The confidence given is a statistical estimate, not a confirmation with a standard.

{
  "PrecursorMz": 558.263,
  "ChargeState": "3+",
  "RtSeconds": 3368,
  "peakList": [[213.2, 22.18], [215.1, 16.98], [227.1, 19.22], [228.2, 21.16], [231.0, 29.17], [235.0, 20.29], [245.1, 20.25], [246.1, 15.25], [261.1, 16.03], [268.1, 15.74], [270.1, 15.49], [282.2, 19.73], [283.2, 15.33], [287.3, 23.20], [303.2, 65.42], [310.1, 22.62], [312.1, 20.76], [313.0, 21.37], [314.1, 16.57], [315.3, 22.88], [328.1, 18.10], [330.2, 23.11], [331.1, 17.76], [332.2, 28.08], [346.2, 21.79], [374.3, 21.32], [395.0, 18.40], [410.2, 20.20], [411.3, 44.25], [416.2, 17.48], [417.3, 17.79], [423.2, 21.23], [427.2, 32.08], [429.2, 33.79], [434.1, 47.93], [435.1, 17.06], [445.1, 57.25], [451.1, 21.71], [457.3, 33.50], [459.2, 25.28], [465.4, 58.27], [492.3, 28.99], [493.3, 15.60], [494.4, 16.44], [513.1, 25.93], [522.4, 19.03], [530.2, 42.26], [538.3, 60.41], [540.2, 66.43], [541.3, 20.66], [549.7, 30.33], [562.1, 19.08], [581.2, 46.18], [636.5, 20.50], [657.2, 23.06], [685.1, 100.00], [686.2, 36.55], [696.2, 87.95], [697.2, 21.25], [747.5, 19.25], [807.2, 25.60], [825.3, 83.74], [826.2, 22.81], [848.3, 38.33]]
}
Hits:
  KFFDFYEDFMGVK	very high, 99%
Matched intensity: 34%
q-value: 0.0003
From protein: Uncharacterized metallophosphoesterase-like protein YydB (yydB, Q45600)
Measured neutral mass: 1671.767 Da
Residues the ladder does not order: K1-F3, G11-K13
Interpreted peaks: y3 303.2; y4 434.1; y5 581.2; y6 696.2; y7 825.3; b3 423.2; b4 538.3; b5 685.1; b6 848.3; y4 13C 435.1; b5 13C 686.2; y6 13C 697.2; y7 13C 826.2

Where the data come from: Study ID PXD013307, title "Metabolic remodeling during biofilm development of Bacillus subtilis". Species: Bacillus subtilis subsp. subtilis NCIB 3610 = ATCC 6051 = DSM 10. The sample was digested using trypsin. These are HCD spectra. Expect fragment mass errors of up to 0.5 m/z.